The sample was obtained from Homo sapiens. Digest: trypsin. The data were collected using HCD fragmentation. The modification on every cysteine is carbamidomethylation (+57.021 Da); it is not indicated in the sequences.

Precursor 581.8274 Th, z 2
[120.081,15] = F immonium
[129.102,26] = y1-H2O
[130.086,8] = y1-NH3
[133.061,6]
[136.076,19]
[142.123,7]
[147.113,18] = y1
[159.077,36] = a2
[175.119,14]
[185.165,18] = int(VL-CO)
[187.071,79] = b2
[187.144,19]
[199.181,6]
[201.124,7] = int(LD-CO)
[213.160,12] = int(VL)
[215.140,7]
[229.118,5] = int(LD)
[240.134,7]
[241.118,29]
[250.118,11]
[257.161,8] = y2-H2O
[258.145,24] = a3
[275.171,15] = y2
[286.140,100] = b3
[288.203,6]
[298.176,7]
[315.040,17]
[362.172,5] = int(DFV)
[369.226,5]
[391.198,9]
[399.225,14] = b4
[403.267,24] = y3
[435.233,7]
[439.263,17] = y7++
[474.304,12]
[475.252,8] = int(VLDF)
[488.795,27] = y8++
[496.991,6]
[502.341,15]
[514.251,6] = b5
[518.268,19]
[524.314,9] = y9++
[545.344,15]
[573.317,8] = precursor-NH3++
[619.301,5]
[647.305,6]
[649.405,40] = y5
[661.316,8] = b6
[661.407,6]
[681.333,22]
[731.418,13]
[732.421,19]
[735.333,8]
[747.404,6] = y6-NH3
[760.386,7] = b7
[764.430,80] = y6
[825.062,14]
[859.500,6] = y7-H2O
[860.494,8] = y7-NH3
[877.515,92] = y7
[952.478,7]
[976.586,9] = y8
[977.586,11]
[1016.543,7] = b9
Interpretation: DAVLDFVKQK
Certainty: 99%
Modifications: none
Molecular formula: C53H87N13O16
Precursor mass error: +0.8 ppm
Explained intensity: 68%
Bonds covered: 9 of 9
Source protein: DISP complex protein LRCH3 (LRCH3, Q96II8)
Position in protein: 503-512
Residues the ladder does not order: none